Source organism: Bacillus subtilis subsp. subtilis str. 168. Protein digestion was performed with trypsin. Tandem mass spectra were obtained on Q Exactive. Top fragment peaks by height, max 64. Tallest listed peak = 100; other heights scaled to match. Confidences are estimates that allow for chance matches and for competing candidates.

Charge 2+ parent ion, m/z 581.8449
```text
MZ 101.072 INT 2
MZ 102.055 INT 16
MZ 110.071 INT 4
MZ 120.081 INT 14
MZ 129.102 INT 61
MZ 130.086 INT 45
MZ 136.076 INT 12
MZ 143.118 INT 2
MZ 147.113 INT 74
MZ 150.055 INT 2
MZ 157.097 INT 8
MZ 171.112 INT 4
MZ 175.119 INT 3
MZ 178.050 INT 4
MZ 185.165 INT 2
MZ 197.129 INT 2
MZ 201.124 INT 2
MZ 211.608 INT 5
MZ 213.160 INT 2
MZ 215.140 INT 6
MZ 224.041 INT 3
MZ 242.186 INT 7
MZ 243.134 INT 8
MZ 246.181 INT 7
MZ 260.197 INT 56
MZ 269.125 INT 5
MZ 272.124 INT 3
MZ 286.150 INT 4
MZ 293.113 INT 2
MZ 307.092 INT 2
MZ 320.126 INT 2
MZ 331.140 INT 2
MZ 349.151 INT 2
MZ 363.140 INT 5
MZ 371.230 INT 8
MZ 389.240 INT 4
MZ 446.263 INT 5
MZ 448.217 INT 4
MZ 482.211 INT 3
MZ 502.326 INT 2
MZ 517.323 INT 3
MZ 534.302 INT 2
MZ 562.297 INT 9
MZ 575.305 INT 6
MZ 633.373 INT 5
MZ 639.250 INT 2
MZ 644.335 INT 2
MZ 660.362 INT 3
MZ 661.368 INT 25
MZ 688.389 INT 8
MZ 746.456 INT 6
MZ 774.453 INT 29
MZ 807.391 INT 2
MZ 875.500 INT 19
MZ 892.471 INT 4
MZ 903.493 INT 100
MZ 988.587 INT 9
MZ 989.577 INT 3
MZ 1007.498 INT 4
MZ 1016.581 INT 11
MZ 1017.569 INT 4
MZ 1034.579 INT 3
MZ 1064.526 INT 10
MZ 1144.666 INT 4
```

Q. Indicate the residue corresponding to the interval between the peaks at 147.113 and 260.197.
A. A difference of 113.084 is observed; it matches leucine or isoleucine (L/I), residue mass 113.084.

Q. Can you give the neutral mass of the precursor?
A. It is 1161.675 Da, since (m/z − 1.00728) × 2 gives that value.

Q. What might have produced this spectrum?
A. ERYIVLELK - high, 99%

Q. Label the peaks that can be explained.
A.
147.113 y1
260.197 y2
389.240 y3
502.326 y4
517.323 y8++
286.150 b2
562.297 b4
661.368 b5
774.453 b6
903.493 b7
1016.581 b8
129.102 y1-H2O
130.086 y1-NH3
242.186 y2-H2O
371.230 y3-H2O
269.125 b2-NH3
644.335 b5-NH3
102.055 a1
534.302 a4
633.373 a5
746.456 a6
875.500 a7
988.587 a8
185.165 internal IV-CO
213.160 internal IV
215.140 internal LE-CO
243.134 internal LE
136.076 Imm-Y

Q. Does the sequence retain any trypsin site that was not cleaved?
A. Number missed: 1, directly after R2.

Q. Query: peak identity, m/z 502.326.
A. The peak at m/z 502.326 is assigned to y4, which represents the last 4 residues (LELK), charge 1+.

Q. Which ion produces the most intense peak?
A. Ion b7 is the peak at m/z 903.493: the first 7 residues (ERYIVLE), charge 1+.